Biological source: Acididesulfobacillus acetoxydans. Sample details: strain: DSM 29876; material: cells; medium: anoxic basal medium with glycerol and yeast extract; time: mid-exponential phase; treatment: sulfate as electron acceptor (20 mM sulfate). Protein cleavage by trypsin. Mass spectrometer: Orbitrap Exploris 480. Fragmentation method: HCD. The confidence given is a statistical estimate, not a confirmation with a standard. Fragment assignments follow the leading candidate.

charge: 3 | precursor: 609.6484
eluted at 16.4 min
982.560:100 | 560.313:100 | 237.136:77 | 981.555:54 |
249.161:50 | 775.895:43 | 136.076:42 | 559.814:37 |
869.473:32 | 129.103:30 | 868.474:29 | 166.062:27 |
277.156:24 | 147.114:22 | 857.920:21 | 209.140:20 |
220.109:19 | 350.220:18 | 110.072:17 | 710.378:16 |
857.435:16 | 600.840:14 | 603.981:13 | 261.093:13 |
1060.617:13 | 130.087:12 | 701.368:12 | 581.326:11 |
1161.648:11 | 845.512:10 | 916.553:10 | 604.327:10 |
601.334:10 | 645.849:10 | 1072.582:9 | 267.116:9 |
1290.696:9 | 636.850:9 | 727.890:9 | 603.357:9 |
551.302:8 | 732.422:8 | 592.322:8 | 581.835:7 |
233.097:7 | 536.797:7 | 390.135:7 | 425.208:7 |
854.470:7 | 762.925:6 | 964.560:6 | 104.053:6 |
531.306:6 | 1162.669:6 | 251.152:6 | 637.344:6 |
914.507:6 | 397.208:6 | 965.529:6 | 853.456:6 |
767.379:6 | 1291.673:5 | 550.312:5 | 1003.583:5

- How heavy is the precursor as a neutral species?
  In daltons, 1825.923, from (m/z − 1.00728) × 3.

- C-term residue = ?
  Residue: lysine (K).

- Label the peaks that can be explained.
  y1 +K (147.11) | y6 (732.42) | y7 +L (845.51) | y8 +A (916.55) | y9 +S (1003.58) | y10 +G (1060.62) | y11 +T (1161.65) | y11^2+ (581.33) | y12 +E (1290.70) | y12^2+ (645.85) | y13^2+ +E (710.38) | y14^2+ +M (775.90) | y15^2+ +Y (857.44) | b2 +IY (277.16) | y1-18 (129.10) | y1-17 (130.09) | y12-18^2+ (636.85) | y12-17^2+ (637.34) | y13-18^2+ (701.37) | y14-17^2+ (767.38) | a2 (249.16) | precursor-17^3+ (603.98) | internal MEE (390.14) | immonium M (104.05) | immonium Y (136.08)

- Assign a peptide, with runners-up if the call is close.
  - IYMEETGSALEEAKKK, 99%

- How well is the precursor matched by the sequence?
  +5.6 ppm, based on a calculated m/z of 609.6450.

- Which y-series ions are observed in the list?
  y1, y6, y7, y8, y9, y10, y11, y12, y13, y14 and y15.

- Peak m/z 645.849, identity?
  m/z 645.849, ion y12^2+, the last 12 residues (ETGSALEEAKKK), charge 2+.

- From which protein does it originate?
  CoB--CoM heterodisulfide reductase iron-sulfur subunit D (DEACI_0461, A0A8S0WE39), residues 311 to 326.